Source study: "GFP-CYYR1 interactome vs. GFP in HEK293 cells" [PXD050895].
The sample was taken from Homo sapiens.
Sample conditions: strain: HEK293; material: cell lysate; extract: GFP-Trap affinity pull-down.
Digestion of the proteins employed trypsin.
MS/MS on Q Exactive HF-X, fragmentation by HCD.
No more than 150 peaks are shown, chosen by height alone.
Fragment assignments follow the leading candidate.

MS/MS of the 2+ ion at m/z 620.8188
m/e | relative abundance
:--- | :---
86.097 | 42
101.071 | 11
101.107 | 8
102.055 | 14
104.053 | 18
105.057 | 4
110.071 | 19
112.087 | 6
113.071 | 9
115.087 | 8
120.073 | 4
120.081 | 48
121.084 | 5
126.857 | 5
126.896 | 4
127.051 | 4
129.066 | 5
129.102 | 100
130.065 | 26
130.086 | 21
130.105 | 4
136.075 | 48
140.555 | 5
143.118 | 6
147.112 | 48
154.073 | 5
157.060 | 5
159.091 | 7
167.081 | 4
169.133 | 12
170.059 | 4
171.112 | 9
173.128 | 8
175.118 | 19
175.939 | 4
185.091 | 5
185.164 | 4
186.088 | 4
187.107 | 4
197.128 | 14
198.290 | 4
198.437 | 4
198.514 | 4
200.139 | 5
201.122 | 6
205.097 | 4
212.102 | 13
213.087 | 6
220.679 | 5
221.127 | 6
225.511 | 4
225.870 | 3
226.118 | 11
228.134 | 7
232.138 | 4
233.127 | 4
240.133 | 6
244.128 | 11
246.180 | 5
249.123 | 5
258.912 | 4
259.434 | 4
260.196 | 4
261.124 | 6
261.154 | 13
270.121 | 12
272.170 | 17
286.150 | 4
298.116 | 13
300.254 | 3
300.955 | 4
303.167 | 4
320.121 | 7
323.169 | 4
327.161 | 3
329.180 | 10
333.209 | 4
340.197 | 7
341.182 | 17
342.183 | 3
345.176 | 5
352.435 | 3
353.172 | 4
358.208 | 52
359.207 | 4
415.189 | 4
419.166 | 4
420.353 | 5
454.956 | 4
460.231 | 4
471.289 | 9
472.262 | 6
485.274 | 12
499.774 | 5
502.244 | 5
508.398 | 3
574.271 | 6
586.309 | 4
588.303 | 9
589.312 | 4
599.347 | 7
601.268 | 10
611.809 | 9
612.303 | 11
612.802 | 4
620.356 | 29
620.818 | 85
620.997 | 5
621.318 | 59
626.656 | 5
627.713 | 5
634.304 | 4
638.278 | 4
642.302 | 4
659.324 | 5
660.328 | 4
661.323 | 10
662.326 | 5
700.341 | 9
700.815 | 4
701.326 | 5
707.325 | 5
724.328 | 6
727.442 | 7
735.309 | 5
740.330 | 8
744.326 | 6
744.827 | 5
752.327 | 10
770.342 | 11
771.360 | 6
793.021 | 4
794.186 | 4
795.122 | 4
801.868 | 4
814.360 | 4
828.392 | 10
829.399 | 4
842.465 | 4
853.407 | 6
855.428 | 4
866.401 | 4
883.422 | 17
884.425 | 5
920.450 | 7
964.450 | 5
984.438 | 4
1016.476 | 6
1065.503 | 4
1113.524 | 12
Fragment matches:
  147.112 y1 +K
  261.154 y2 +N
  358.208 y3 +P
  471.289 y4 +L
  599.347 y5 +Q
  727.442 y6 +K
  842.465 y7 +D
  472.262 y8++ +T
  298.116 b2 +(pyro)-QW
  770.342 b6
  883.422 b7 +L
  129.102 y1-H2O
  130.086 y1-NH3
  244.128 y2-NH3
  340.197 y3-H2O
  341.182 y3-NH3
  752.327 b6-H2O
  866.401 b7-NH3
  270.121 a2
  855.428 a7
  611.809 precursor-H2O++
  612.303 precursor-NH3++
  620.818 precursor++
  345.176 int(TDK)
  86.097 Imm-L/I
  101.071 Imm-Q
  101.107 Imm-K
  159.091 Imm-W
  130.105 y1-H2O iso1
  342.183 y3-NH3 iso1
  359.207 y3 iso1
  612.802 precursor-NH3++ iso1
  621.318 precursor++ iso1
  884.425 b7 iso1
Top candidate: (pyro)-QWTDKQLPNK (99%)
Modified residues: cyclisation to pyroglutamate on the N-terminus; Calculated monoisotopic mass: 1239.6248 Da; Precursor error: -1.4 ppm; Bond coverage: 8 of 9; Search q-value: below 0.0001; Protein: Dynamin-like GTPase OPA1, mitochondrial (OPA1, O60313); Position in protein: 659-668; Taxon: Homo sapiens; Observed mass: 1239.623 Da; Order taken from the database: Q1-W2